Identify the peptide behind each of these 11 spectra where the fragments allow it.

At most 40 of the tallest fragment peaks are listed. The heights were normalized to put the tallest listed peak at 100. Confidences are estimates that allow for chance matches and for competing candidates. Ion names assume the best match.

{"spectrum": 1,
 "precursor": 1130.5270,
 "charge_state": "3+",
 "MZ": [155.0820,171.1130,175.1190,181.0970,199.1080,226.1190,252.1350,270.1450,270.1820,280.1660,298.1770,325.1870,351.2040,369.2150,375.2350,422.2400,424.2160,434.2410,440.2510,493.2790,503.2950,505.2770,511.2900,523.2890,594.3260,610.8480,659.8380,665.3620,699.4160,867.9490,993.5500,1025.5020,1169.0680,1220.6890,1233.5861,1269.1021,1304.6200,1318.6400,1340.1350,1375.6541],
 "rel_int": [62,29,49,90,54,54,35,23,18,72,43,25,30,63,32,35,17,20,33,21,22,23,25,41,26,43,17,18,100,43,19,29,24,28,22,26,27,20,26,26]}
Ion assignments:
- y(1) +R, 175.1190
- y(3) +SI, 375.2350
- y(4) +Q, 503.2950
- y(6) +PV, 699.4160
- y(11)^2, 659.8380
- y(9)-H3PO4, 993.5500
- y(11)-H3PO4, 1220.6890
- y(11)-H3PO4^2, 610.8480
- y(16)-H3PO4^2, 867.9490
- y(19)-H3PO4^2, 1025.5020
- y(22)-H3PO4^2, 1169.0680
- y(23)-H3PO4^2, 1233.5861
- y(24)-H3PO4^2, 1269.1021
- y(25)-H3PO4^2, 1304.6200
- y(26)-H3PO4^2, 1340.1350
- y(27)-H3PO4^2, 1375.6541
- b(2)-H2O, 155.0820
- b(3)-H2O, 226.1190
- b(5)-H2O, 424.2160
- b(6)-H2O, 523.2890
- b(7)-H2O, 594.3260
- b(8)-H2O, 665.3620
- internal VA, 171.1130
- internal PT-H2O, 181.0970
- internal PT, 199.1080
- internal TAP-H2O, 252.1350
- internal TAP, 270.1450
- internal PTV-H2O, 280.1660
- internal PTV, 298.1770
- internal PVQ, 325.1870
- internal APTV, 369.2150
- internal PTVAA, 440.2510
- internal PTVAAA, 511.2900
Candidate: ATAPTVAAAAEATDEADAEQADARPQS[Phospho]PVQSIR with an M+1 precursor - very likely, 90%

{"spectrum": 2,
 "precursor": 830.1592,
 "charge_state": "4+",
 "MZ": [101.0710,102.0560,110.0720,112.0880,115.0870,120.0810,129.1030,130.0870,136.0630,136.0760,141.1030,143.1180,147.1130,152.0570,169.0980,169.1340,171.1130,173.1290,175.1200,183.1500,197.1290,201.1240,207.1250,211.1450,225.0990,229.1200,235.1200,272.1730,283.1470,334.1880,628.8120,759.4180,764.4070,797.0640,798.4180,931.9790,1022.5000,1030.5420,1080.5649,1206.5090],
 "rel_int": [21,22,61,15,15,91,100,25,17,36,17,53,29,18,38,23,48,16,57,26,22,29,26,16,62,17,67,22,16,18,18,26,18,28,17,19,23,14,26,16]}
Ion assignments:
- y(1) +R, 175.1200
- y(7), 759.4180
- y(10) +PSH, 1080.5649
- y(20)^2, 931.9790
- b(10)-H3PO4, 1022.5000
- b(12)-H3PO4^2, 628.8120
- Q immonium, 101.0710
- H immonium, 110.0720
- R-NH3 immonium, 112.0880
Candidate: RNPS[Phospho]DAQSAIPHVPAVGAASTGAPSHGLSQAQR with an M+2 precursor - long shot, 35%; alternatively RNPSDAQS[Phospho]AIPHVPAVGAASTGAPSHGLSQAQR with an M+2 precursor - long shot, 25%

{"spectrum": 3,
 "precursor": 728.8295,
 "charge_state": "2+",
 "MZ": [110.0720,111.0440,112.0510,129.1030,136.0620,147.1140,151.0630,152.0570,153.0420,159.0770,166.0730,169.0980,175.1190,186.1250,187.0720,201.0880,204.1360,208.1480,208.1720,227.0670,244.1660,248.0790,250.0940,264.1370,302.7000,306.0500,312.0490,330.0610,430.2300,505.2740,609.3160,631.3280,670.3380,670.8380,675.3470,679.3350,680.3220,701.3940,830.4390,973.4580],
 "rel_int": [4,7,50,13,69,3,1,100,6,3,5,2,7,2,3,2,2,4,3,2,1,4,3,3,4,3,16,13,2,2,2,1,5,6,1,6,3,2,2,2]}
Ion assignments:
- y(1) +R, 175.1190
- y(7), 701.3940
- y(8) +E, 830.4390
- b(2) +KG, 186.1250
- b(2)-NH3, 169.0980
- p-H3PO4^2, 679.3350
Candidate: KGSS[Phospho]ADESAATPVR with an M+1 precursor - toss-up, 40%; alternatively KGS[Phospho]SADESAATPVR with an M+1 precursor - long shot, 30%

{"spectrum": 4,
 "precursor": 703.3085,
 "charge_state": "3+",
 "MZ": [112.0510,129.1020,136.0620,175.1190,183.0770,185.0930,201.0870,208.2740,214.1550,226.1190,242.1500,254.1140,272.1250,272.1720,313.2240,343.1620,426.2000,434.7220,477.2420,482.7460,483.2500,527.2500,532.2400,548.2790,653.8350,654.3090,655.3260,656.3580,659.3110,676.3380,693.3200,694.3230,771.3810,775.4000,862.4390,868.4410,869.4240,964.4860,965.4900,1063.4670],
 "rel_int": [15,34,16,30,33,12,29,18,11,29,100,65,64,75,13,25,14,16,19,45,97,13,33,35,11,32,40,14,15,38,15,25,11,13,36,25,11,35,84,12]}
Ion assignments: nothing assigned
Candidate: not identified

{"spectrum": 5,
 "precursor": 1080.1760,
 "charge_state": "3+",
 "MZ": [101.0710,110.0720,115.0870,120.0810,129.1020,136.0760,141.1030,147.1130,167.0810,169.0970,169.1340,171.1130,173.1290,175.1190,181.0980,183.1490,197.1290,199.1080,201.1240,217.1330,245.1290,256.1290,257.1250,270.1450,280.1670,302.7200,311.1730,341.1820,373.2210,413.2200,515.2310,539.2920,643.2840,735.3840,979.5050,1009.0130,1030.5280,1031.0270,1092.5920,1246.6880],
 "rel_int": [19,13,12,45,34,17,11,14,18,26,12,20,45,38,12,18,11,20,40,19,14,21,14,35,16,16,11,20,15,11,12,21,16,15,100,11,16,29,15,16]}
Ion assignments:
- y(1) +R, 175.1190
- y(7), 735.3840
- y(9) +PF, 979.5050
- y(10) +L, 1092.5920
- y(4)-NH3^2, 245.1290
- internal PTG, 256.1290
- Q immonium, 101.0710
- F immonium, 120.0810
Candidate: MFSGIGTGVGAMS[Phospho]PIPTGM[Oxidation]QQLPFTGASLMR with an M+2 precursor - long shot, 20%; alternatively MFS[Phospho]GIGTGVGAMSPIPTGM[Oxidation]QQLPFTGASLMR with an M+2 precursor - long shot, 15%; alternatively MFSGIGTGVGAM[Oxidation]S[Phospho]PIPTGMQQLPFTGASLMR with an M+2 precursor - long shot, 10%; alternatively MFSGIGT[Phospho]GVGAMSPIPTGM[Oxidation]QQLPFTGASLMR with an M+2 precursor - long shot, 5%

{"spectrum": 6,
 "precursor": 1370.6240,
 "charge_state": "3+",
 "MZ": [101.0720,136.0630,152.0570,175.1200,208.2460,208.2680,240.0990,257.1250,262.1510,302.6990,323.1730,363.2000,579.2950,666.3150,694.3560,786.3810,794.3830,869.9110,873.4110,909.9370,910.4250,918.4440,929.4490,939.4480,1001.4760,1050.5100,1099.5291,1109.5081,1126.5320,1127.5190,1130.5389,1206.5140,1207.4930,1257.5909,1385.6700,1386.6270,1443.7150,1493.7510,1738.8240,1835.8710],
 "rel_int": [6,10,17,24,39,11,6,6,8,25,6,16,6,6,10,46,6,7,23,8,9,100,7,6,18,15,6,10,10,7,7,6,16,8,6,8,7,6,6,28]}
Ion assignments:
- y(1) +R, 175.1200
- y(2) +S, 262.1510
- y(3) +T, 363.2000
- y(6) +PYY, 786.3810
- y(7) +S, 873.4110
- y(8) +Q, 1001.4760
- y(10) +QQ, 1257.5909
- y(11) +Q, 1385.6700
- y(14) +PQQ, 1738.8240
- y(14)^2, 869.9110
- y(15) +P, 1835.8710
- y(15)^2, 918.4440
- y(15)-NH3^2, 909.9370
- b(10)-H3PO4, 1126.5320
- b(10)-H2O, 1206.5140
- b(10)-NH3, 1207.4930
- a(1), 101.0720
- internal QQ, 257.1250
- internal PPQ, 323.1730
- internal PPQQQ, 579.2950
Candidate: QS[Phospho]PTRPNEYAPPQSQQQQQPPQQQQQQSPYYTSR with an M+1 precursor - likely, 65%; alternatively QSPTRPNEYAPPQS[Phospho]QQQQQPPQQQQQQSPYYTSR with an M+1 precursor - long shot, 15%; alternatively QSPT[Phospho]RPNEYAPPQSQQQQQPPQQQQQQSPYYTSR with an M+1 precursor - long shot, 10%

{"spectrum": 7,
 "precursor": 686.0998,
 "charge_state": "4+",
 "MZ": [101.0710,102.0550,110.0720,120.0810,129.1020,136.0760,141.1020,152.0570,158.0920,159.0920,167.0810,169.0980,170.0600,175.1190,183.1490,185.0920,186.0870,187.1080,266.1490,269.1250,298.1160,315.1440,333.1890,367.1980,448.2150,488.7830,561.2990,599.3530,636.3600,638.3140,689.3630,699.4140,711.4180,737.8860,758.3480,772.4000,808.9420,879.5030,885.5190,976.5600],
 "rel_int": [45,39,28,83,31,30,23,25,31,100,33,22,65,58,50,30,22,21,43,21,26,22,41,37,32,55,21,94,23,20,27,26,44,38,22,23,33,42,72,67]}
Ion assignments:
- y(1) +R, 175.1190
- y(6), 711.4180
- y(8) +PA, 879.5030
- y(9) +P, 976.5600
- y(9)^2, 488.7830
- y(1)-NH3, 158.0920
- b(7)-H3PO4, 758.3480
- internal APP, 266.1490
- Q immonium, 101.0710
- E immonium, 102.0550
- Y immonium, 136.0760
Candidate: YS[Phospho]PTQQAEPIPSVTLAPPAPIQPTR with an M+2 precursor - toss-up, 45%; alternatively YSPT[Phospho]QQAEPIPSVTLAPPAPIQPTR with an M+2 precursor - long shot, 10%

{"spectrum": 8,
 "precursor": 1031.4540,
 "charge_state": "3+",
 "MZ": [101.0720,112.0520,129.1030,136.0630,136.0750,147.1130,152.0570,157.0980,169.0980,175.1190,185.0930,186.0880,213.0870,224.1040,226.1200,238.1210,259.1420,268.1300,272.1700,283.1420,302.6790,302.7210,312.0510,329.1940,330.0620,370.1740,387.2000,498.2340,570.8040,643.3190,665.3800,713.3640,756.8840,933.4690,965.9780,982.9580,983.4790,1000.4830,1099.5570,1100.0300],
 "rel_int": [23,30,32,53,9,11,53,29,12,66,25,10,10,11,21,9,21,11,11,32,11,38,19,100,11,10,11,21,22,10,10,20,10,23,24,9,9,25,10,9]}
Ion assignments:
- y(1) +R, 175.1190
- y(3) +PG, 329.1940
- b(2) +SP, 185.0930
- b(4) +GQ, 370.1740
- b(5) +Q, 498.2340
- y(6)-H3PO4, 665.3800
- y(10)-H3PO4^2, 570.8040
- y(13)-H3PO4^2, 713.3640
- y(14)-H3PO4^2, 756.8840
- y(18)-H3PO4^2, 965.9780
- b(3)-H2O, 224.1040
- a(2), 157.0980
- internal GQ, 186.0880
- internal PQ, 226.1200
- internal PGQ, 283.1420
- Q immonium, 101.0720
- Y immonium, 136.0750
Candidate: SPGQQLS[Phospho]PTSPTGYSPTSPQYSPRT[Phospho]PGR with an M+1 precursor - long shot, 25%; alternatively SPGQQLS[Phospho]PTSPTGYSPTSPQYS[Phospho]PRTPGR with an M+1 precursor - long shot, 15%; alternatively SPGQQLSPTS[Phospho]PTGYSPTSPQYSPRT[Phospho]PGR with an M+1 precursor - long shot, 15%; alternatively SPGQQLSPTS[Phospho]PTGYSPTSPQYS[Phospho]PRTPGR with an M+1 precursor - long shot, 10%

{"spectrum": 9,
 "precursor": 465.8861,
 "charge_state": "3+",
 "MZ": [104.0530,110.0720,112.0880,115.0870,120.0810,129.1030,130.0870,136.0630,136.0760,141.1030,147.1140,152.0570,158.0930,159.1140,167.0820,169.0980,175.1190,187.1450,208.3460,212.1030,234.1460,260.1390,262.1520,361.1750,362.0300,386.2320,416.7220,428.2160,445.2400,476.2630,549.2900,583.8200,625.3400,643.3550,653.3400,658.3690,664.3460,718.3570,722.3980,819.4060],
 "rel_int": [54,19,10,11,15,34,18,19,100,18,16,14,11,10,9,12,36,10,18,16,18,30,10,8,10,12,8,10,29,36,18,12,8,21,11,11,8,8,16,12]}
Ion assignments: nothing assigned
Candidate: none found

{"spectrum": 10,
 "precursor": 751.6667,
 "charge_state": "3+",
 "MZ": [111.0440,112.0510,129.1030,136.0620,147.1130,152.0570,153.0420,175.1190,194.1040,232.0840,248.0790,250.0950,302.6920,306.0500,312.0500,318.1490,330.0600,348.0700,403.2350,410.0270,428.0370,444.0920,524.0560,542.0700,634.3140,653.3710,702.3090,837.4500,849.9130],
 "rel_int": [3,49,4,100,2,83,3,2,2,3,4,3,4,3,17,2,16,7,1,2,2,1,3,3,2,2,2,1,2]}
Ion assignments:
- y(1) +K, 147.1130
- y(5), 403.2350
- y(21)^2, 849.9130
- y(1)-H2O, 129.1030
Candidate: GS[Phospho]GTATPN[Deamidated]GAAGGEGGDGKGAVGGAAK - long shot, 25%; alternatively GSGTAT[Phospho]PNGAAGGEGGDGKGAVGGAAK with an M+1 precursor - long shot, 10%

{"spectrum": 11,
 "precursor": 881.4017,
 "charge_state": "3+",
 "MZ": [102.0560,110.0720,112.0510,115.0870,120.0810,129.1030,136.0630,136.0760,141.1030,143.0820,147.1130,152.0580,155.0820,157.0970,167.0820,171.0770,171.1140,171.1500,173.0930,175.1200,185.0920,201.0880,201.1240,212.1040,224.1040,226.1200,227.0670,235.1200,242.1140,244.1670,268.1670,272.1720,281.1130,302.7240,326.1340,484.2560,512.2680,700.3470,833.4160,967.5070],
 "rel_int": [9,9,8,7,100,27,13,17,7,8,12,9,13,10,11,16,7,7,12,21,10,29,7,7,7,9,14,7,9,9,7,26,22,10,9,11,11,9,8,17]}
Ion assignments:
- y(1) +K, 147.1130
- y(4) +PHM, 512.2680
- y(6) +TS, 700.3470
- y(9) +PGL, 967.5070
- y(9)^2, 484.2560
- b(2) +EA, 201.0880
- y(1)-H2O, 129.1030
- a(1), 102.0560
- a(2), 173.0930
- internal GPS-H2O, 224.1040
- internal GPS, 242.1140
- internal PGL, 268.1670
- H immonium, 110.0720
Candidate: EALTSPSPTNNGPSGPS[Phospho]PGLTSPHMK with an M+1 precursor - long shot, 15%; alternatively EALTS[Phospho]PSPTNNGPSGPSPGLTSPHMK with an M+1 precursor - long shot, 15%; alternatively EALTSPS[Phospho]PTNN[Deamidated]GPSGPSPGLTSPHMK - long shot, 10%; alternatively EALTSPS[Phospho]PTNNGPSGPSPGLTSPHMK with an M+1 precursor - long shot, 10%

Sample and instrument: Sample organism: Neurospora crassa. The enzyme used for digestion was trypsin. Note that the instrument was Q Exactive.